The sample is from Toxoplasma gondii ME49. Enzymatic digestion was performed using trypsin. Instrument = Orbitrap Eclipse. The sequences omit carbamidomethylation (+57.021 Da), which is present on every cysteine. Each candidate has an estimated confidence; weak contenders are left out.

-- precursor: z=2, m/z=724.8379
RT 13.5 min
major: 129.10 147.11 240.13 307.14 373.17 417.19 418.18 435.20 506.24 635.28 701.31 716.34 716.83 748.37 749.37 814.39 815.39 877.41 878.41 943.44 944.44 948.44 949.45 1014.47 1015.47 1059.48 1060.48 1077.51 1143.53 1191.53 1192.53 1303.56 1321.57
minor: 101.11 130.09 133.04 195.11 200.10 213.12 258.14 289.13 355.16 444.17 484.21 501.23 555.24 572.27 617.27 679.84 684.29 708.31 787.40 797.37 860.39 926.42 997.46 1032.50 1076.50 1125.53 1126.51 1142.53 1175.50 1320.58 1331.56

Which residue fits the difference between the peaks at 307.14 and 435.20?
That is a gap of 128.06, so it matches glutamine (Q) (residue mass 128.06).

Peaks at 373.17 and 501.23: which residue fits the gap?
The gap is 128.06, which matches glutamine (Q), residue mass 128.06.

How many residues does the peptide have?
Number of residues: 12.

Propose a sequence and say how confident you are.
{"KEDQAELEAQCK": "99%"}

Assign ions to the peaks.
147.11 → y1
307.14 → y2
435.20 → y3
506.24 → y4
635.28 → y5
748.37 → y6
877.41 → y7
948.44 → y8
1076.50 → y9
1191.53 → y10
1320.58 → y11
258.14 → b2
373.17 → b3
501.23 → b4
572.27 → b5
701.31 → b6
814.39 → b7
943.44 → b8
1014.47 → b9
1142.53 → b10
129.10 → y1-H2O
130.09 → y1-NH3
289.13 → y2-H2O
417.19 → y3-H2O
418.18 → y3-NH3
617.27 → y5-H2O
1059.48 → y9-NH3
240.13 → b2-H2O
355.16 → b3-H2O
484.21 → b4-NH3
555.24 → b5-NH3
684.29 → b6-NH3
797.37 → b7-NH3
101.11 → a1
200.10 → int. QA
444.17 → int. EDQA
133.04 → imm C(cam)

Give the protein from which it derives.
60S ribosomal protein L7a (RPL7A, A0A125YW75), residues 216 to 227.

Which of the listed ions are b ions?
b2, b3, b4, b5, b6, b7, b8, b9 and b10.

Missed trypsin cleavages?
Yes, 1; the enzyme did not cut after K1.

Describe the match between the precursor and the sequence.
The error is 0.0 ppm, given a calculated m/z of 724.8379.